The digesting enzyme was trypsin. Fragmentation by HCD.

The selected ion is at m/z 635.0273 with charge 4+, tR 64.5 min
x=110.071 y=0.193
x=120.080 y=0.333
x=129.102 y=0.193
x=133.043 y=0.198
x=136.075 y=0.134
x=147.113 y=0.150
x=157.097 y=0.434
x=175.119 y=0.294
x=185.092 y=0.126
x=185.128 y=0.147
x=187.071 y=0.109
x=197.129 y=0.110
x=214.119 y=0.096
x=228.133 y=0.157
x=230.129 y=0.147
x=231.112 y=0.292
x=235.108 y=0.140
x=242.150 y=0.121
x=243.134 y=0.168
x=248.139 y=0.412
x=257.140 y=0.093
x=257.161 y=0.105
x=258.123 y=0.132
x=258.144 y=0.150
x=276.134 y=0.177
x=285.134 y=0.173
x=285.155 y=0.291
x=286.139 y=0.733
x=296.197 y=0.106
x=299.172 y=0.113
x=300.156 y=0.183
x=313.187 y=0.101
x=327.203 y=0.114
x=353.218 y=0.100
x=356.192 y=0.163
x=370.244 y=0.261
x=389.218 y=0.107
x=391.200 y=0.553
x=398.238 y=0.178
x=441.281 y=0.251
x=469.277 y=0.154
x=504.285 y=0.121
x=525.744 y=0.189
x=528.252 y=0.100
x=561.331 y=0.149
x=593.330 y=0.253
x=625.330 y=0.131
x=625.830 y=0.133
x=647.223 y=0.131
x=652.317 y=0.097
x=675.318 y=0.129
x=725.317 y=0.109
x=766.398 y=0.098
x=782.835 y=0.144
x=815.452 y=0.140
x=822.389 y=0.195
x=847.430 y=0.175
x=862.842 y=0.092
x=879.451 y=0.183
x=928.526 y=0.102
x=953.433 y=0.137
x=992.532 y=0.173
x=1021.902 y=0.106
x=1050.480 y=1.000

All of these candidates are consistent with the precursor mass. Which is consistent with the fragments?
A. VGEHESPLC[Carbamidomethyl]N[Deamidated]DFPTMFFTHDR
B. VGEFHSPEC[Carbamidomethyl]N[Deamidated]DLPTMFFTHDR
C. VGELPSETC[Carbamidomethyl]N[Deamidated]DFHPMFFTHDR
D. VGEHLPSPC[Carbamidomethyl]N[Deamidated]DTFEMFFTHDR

Choose C, VGELPSETC[Carbamidomethyl]N[Deamidated]DFHPMFFTHDR.

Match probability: 0.99
Ion assignments: 175.119 = y1, 528.252 = y4, 675.318 = y5, 822.389 = y6, 953.433 = y7, 1050.480 = y8, 525.744 = y8++, 725.317 = y11++, 782.835 = y12++, 862.842 = y13++, 157.097 = b2, 286.139 = b3, 129.102 = a2, 258.144 = a3, 300.156 = internal-GEL, 110.071 = immonium H, 120.080 = immonium F, 133.043 = immonium C(cam)